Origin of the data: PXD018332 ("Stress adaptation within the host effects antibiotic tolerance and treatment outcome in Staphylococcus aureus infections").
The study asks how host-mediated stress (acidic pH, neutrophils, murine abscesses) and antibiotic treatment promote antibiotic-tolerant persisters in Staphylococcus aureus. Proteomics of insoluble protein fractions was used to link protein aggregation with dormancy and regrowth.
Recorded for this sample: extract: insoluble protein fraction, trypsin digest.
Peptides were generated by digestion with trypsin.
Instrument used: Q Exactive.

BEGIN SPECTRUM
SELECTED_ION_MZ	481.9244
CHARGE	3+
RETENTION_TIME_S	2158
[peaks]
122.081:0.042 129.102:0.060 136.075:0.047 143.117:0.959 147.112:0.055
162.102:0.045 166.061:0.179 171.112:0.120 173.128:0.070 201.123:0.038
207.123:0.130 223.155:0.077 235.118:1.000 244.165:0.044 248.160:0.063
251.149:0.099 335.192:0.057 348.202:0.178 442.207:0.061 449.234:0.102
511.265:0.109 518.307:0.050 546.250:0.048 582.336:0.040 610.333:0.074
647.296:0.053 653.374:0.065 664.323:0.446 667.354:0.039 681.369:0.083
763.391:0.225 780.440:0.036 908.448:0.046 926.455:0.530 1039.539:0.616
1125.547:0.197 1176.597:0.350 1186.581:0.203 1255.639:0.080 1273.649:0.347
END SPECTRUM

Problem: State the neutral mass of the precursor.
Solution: The expression (m/z − 1.00728) × 3 evaluates to 1442.751 Da.

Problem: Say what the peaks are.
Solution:
147.112  y(1) +K
248.160  y(2) +T
335.192  y(3) +S
449.234  y(4) +N
664.323  y(6) +TN
763.391  y(7) +V
926.455  y(8) +Y
1039.539  y(9) +L
1176.597  y(10) +H
1273.649  y(11) +P
171.112  b(2) +GI
518.307  b(5) +PHL
681.369  b(6) +Y
780.440  b(7) +V
129.102  y(1)-H2O
546.250  y(5)-NH3
647.296  y(6)-NH3
908.448  y(8)-H2O
511.265  y(9)-H2O 2+
1255.639  y(11)-H2O
143.117  a(2)
653.374  a(6)
173.128  internal-VT-CO
201.123  internal-VT
207.123  internal-PH-CO
223.155  internal-HL-CO
235.118  internal-PH
251.149  internal-HL
348.202  internal-IPH
610.333  internal-PHLYV
136.075  imm(Y)

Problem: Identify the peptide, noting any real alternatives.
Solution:
* GIPHLYVTNNSTK [near certain]

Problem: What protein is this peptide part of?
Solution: Acid sugar phosphatase (nagD, Q99VE8), residues 36 to 48.

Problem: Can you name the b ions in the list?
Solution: b2, b5, b6 and b7.

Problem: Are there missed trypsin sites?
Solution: There are none.